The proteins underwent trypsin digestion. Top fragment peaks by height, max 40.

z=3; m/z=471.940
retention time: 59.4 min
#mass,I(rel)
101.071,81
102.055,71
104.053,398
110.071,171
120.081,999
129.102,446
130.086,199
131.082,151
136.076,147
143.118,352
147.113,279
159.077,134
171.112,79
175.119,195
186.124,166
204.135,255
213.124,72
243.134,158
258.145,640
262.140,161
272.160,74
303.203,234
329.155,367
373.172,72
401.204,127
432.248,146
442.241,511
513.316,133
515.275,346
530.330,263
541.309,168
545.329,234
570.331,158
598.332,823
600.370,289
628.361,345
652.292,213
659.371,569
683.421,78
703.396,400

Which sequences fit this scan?
RGDLVGISALEVGK
Assignment confidence: 99%

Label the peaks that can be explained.
b6 (598.332), internal GIS (258.145), b4 (442.241), y1-H2O (129.102), y7 (703.396), b3 (329.155), y1 (147.113), y2 (204.135), y5 (545.329), y3 (303.203), y1-NH3 (130.086), b5 (541.309), y2-H2O (186.124), y4 (432.248), a5 (513.316), internal SALE (401.204), internal ISA (272.160), imm(E) (102.055)